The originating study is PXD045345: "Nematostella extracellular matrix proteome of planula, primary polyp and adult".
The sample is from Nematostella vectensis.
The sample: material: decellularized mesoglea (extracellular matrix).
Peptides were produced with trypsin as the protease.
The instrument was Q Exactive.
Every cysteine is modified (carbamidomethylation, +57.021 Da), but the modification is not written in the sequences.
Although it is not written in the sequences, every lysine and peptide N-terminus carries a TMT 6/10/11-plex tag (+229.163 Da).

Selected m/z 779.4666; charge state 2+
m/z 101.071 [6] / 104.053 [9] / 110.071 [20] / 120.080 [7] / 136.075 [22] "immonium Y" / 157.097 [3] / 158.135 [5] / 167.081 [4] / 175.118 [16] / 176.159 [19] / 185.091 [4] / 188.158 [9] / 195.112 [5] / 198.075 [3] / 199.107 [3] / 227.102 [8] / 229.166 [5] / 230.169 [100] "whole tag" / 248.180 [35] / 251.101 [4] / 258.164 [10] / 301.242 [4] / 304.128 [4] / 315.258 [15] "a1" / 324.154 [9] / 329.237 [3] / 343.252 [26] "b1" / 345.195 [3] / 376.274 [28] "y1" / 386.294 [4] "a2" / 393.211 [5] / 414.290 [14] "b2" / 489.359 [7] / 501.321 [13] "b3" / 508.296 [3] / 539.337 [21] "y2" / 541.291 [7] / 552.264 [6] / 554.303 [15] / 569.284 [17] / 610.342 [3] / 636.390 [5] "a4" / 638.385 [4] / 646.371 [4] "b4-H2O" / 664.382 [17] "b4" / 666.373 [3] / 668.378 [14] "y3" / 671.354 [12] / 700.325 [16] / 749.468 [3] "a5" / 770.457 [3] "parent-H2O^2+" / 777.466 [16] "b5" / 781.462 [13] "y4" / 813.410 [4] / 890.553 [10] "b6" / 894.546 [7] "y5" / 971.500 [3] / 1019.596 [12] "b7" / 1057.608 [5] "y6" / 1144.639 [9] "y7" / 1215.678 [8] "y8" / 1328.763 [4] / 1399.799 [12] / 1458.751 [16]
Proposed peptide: LASYIIEYK
Confidence in the match: very high, 99%
Modified residues: only the fixed ones
Calculated mass: 1556.9220 Da
Mass error: -2.1 ppm
Precursor neutral mass: 1556.919 Da
Order not shown by the fragments: none